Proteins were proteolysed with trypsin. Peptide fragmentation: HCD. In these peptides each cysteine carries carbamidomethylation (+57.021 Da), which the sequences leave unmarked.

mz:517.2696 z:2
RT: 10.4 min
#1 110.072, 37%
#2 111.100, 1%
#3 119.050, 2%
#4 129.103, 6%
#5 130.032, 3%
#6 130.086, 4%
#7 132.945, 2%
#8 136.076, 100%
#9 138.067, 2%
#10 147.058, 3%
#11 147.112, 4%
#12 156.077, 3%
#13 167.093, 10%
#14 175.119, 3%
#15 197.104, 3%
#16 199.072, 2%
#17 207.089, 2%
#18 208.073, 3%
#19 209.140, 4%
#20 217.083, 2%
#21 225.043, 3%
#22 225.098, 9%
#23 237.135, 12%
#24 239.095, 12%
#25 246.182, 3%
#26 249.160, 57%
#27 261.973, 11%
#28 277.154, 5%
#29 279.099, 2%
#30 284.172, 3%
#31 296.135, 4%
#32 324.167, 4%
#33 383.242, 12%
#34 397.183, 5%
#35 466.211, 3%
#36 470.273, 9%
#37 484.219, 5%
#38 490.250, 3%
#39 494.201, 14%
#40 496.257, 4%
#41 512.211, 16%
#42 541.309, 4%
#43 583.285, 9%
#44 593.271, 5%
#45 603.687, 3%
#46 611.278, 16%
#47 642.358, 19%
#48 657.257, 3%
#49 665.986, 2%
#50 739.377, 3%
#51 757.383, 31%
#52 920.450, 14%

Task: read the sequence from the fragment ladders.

The precursor has m/z 517.2696 and charge 2+, which gives a neutral mass of 1032.525 Da.

y ions, from the C-terminus, starting at water plus a proton (19.018):
y1 147.112: +128.094 = K
y2 246.182: +99.070 = V
y3 383.242: +137.060 = H
y4 470.273: +87.031 = S
y5 541.309: +71.036 = A
y6 642.358: +101.049 = T
y7 757.383: +115.025 = D
y8 920.450: +163.067 = Y
What remains between the final y ion and the whole peptide (MH+)? 113.08 = L/I

The peptide comes out as IYDTASHVK, calculated mass 1032.524 Da. Caveat: nothing in these steps tells L from I.

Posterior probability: 99%
Interpreted peaks:
y1: 147.112
y2: 246.182
y3: 383.242
y4: 470.273
y5: 541.309
y6: 642.358
y7: 757.383
y8: 920.450
b2: 277.154
y1-H2O: 129.103
y1-NH3: 130.086
y7-H2O: 739.377
a2: 249.160
internal SH-CO: 197.104
internal DT-H2O: 199.072
internal SH-H2O: 207.089
internal HV-CO: 209.140
internal DT: 217.083
internal SH: 225.098
internal HV: 237.135
internal YD: 279.099
internal ASH: 296.135
internal SHV: 324.167
internal TASH: 397.183
imm. H: 110.072
imm. Y: 136.076